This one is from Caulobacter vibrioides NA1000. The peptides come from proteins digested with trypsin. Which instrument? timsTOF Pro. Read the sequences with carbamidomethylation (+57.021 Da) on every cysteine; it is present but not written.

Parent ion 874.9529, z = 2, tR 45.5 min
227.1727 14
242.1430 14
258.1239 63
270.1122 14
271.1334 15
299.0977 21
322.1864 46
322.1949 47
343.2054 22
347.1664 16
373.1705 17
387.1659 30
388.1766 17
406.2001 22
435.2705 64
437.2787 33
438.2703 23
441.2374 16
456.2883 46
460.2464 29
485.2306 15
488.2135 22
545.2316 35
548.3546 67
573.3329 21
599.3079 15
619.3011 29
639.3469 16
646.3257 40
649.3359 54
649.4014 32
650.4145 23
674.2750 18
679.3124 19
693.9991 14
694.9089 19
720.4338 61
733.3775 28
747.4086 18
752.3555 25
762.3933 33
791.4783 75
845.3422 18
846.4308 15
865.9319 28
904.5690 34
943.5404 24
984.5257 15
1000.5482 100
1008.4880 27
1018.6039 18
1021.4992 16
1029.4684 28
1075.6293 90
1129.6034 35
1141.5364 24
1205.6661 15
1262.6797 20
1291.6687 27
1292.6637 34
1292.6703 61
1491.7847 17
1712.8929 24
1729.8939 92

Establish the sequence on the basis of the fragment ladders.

The precursor appears at m/z 874.9529 with charge 2+; its neutral mass is 1747.891 Da.

y ladder from the C-terminus, baseline water + proton = 19.018:
y2 322.1864: +303.1686 = maybe F + R; order not shown
y3 435.2705: +113.0841 = L/I
y4 548.3546: +113.0841 = L/I
y5 649.4014: +101.0468 = T
y6 720.4338: +71.0324 = A
y7 791.4783: +71.0445 = A
y8 904.5690: +113.0907 = L/I
y9 1018.6039: +114.0349 = N
y10 1075.6293: +57.0254 = G
y 1491.7847: +416.1554 = an unresolved gap
End of the y ladder to MH+: 257.11 = maybe A + W, or E + Q; order not shown

From a start of one proton (1.007), the b ions read from the N-terminal end:
b2 258.1239: +257.1166 = maybe A + W, or E + Q; order not shown
b3 387.1659: +129.0420 = E
b4 488.2135: +101.0476 = T
b5 545.2316: +57.0181 = G
b6 674.2750: +129.0434 = E
b8 845.3422: +171.0672 = maybe G + N; order not shown
b10 1029.4684: +184.1262 = maybe A + L/I; order not shown

That gives <257.1166>ETGEGNLAATLL<303.1686>; these steps do not settle the rest. I and L are not distinguished.

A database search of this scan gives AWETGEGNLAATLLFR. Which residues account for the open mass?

- AW: calculated 257.116, observed 257.1166
- FR: calculated 303.170, observed 303.1686
Total: 1747.889 Da calculated, 1747.891 Da from the precursor.

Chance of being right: 99%
Fragment annotation:
y2	322.1864
y3	435.2705
y4	548.3546
y5	649.4014
y6	720.4338
y7	791.4783
y8	904.5690
y9	1018.6039
y10	1075.6293
y14	1491.7847
b2	258.1239
b3	387.1659
b4	488.2135
b5	545.2316
b6	674.2750
b8	845.3422
b10	1029.4684